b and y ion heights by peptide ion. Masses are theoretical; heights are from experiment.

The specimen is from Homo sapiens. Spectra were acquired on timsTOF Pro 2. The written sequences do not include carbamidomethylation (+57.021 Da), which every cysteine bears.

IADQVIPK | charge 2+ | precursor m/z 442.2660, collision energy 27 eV
244.166 (91) <y(2)+>
357.250 (26) <y(3)+>
428.214 (49) <b(4)+>
456.318 (100) <y(4)+>
527.282 (57) <b(5)+>
584.377 (51) <y(5)+>
699.404 (47) <y(6)+>
770.441 (83) <y(7)+>

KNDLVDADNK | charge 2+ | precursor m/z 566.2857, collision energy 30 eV
243.145 (63) <b(2)+>
261.156 (54) <y(2)+>
358.172 (72) <b(3)+>
376.183 (59) <y(3)+>
447.220 (91) <y(4)+>
471.256 (68) <b(4)+>
562.247 (27) <y(5)+>
570.325 (63) <b(5)+>
661.315 (100) <y(6)+>
685.352 (44) <b(6)+>
756.389 (29) <b(7)+>
774.399 (38) <y(7)+>
871.416 (13) <b(8)+>
889.426 (32) <y(8)+>
985.458 (40) <b(9)+>
1003.469 (26) <y(9)+>

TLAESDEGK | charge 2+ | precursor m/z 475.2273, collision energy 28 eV
204.134 (7) <y(2)+>
215.139 (26) <b(2)+>
286.176 (20) <b(3)+>
333.177 (15) <y(3)+>
448.204 (11) <y(4)+>
535.236 (36) <y(5)+>
617.278 (11) <b(6)+>
664.278 (37) <y(6)+>
735.316 (100) <y(7)+>
803.342 (13) <b(8)+>
848.400 (9) <y(8)+>

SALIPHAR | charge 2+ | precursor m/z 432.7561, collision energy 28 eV
272.160 (20) <b(3)+>
383.215 (9) <y(3)+>
385.245 (19) <b(4)+>
480.268 (100) <y(4)+>
593.352 (30) <y(5)+>
706.436 (20) <y(6)+>

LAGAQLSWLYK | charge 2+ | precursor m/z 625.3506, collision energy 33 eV
242.150 (60) <b(3)+>
310.176 (46) <y(2)+>
313.187 (49) <b(4)+>
423.260 (57) <y(3)+>
441.246 (12) <b(5)+>
554.330 (46) <b(6)+>
609.340 (52) <y(4)+>
696.372 (100) <y(5)+>
809.456 (81) <y(6)+>
827.441 (13) <b(8)+>
937.514 (48) <y(7)+>
1008.551 (28) <y(8)+>
1065.573 (98) <y(9)+>
1136.610 (31) <y(10)+>

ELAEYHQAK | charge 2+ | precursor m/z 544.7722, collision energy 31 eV
346.208 (81) <y(3)+>
483.267 (100) <y(4)+>
646.331 (83) <y(5)+>
775.373 (35) <y(6)+>
846.410 (37) <y(7)+>

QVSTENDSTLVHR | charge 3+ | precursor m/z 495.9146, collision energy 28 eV
312.178 (19) <y(2)+>
411.246 (78) <y(3)+>
414.222 (32) <y(7)++>
471.244 (29) <y(8)++>
524.330 (100) <y(4)+>
535.765 (62) <y(9)++>
545.257 (26) <b(5)+>
586.289 (31) <y(10)++>
625.378 (62) <y(5)+>
629.805 (27) <y(11)++>
659.299 (19) <b(6)+>
679.339 (31) <y(12)++>
712.410 (48) <y(6)+>
774.326 (14) <b(7)+>
827.437 (53) <y(7)+>
941.480 (21) <y(8)+>
1070.522 (13) <y(9)+>

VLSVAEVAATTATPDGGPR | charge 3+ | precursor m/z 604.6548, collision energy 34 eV
299.651 (65) <y(6)++>
300.192 (47) <b(3)+>
350.175 (38) <y(7)++>
386.215 (97) <y(4)+>
399.260 (14) <b(4)+>
501.242 (26) <y(5)+>
598.294 (100) <y(6)+>
599.340 (52) <b(6)+>
698.408 (42) <b(7)+>
699.342 (32) <y(7)+>
769.445 (12) <b(8)+>
770.379 (45) <y(8)+>
840.483 (25) <b(9)+>
871.427 (80) <y(9)+>
972.474 (52) <y(10)+>
1043.512 (23) <y(11)+>
1114.549 (12) <y(12)+>

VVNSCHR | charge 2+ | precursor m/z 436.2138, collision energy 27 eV
312.178 (18) <y(2)+>
472.209 (10) <y(3)+>
559.241 (31) <y(4)+>
560.250 (10) <b(5)+>
673.283 (100) <y(5)+>
697.309 (11) <b(6)+>
772.352 (46) <y(6)+>

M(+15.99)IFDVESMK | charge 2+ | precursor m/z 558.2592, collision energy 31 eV
261.127 (26) <b(2)+>
278.153 (45) <y(2)+>
365.185 (44) <y(3)+>
408.195 (39) <b(3)+>
494.228 (61) <y(4)+>
523.222 (36) <b(4)+>
593.296 (37) <y(5)+>
622.291 (6) <b(5)+>
708.323 (52) <y(6)+>
751.333 (15) <b(6)+>
855.392 (100) <y(7)+>
968.476 (34) <y(8)+>

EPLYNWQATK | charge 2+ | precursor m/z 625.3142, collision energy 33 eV
248.160 (21) <y(2)+>
319.198 (63) <y(3)+>
340.187 (100) <b(3)+>
447.256 (40) <y(4)+>
617.293 (48) <b(5)+>
633.336 (67) <y(5)+>
747.378 (68) <y(6)+>
910.442 (56) <y(7)+>
931.431 (46) <b(7)+>
1023.526 (19) <y(8)+>

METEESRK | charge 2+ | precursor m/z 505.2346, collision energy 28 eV
261.090 (41) <b(2)+>
362.138 (54) <b(3)+>
390.246 (13) <y(3)+>
519.289 (66) <y(4)+>
620.223 (100) <b(5)+>
648.331 (91) <y(5)+>
749.379 (49) <y(6)+>
878.421 (30) <y(7)+>

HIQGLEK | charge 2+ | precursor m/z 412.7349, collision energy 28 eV
251.150 (16) <b(2)+>
276.155 (30) <y(2)+>
379.209 (7) <b(3)+>
389.239 (40) <y(3)+>
436.230 (100) <b(4)+>
446.261 (74) <y(4)+>
549.314 (62) <b(5)+>
574.320 (54) <y(5)+>
678.357 (8) <b(6)+>
687.404 (75) <y(6)+>